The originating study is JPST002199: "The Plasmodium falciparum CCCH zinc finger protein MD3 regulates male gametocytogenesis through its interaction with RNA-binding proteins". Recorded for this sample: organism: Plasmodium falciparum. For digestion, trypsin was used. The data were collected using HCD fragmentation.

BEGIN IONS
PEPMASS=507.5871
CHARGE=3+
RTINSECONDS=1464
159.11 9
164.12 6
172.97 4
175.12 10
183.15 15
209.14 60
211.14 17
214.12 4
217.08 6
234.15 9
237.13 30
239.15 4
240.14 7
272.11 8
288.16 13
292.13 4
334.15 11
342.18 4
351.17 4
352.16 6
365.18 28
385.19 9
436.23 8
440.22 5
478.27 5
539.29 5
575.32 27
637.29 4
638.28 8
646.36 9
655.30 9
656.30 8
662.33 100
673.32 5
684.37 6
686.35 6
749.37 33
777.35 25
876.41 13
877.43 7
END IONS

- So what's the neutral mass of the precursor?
  Evaluating 3 × (m/z − 1.00728) gives 1519.739 Da.

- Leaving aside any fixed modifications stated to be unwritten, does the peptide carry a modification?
  None to report.

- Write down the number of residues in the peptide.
  14 residues in total.

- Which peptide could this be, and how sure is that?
  QKEAESVCAPIMSK
Reliability: secure
Close rivals: none

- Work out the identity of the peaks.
  y2 (234.15), b2-H2O (239.15), b2-NH3 (240.14), int CAP (272.11), y5++ (288.16), int PIM (342.18), y3 (365.18), int CAPI (385.19), b4-NH3 (440.22), y4 (478.27), y5 (575.32), y6 (646.36), b6-H2O (655.30), b6-NH3 (656.30), b6 (673.32), y7 (749.37)

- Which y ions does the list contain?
  y2, y3, y4, y5, y6 and y7.